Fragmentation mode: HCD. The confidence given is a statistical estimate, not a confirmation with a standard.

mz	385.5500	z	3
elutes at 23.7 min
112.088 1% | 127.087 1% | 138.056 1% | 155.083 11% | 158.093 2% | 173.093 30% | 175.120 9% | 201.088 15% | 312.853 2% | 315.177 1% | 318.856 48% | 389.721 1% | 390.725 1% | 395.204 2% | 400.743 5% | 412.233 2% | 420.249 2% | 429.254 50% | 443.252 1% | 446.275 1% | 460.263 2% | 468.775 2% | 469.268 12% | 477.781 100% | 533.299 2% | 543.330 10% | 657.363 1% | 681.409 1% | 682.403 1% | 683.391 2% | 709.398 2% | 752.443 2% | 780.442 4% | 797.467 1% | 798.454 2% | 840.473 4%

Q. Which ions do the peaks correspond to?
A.
175.120	y1 +R
446.275	y4 +SLA
543.330	y5 +P
400.743	y7++ +TR
429.254	y8++ +G
477.781	y9++ +P
318.856	y9+++
201.088	b2 +AE
158.093	y1-NH3
682.403	y6-NH3
840.473	y8-NH3
420.249	y8-H2O++
468.775	y9-H2O++
469.268	y9-NH3++
533.299	y10-H2O++
173.093	a2
127.087	int(PG-CO)
155.083	int(PG)
412.233	int(PGTR)
112.088	imm R-NH3

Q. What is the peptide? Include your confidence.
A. AEPGTRPSLAR, 99%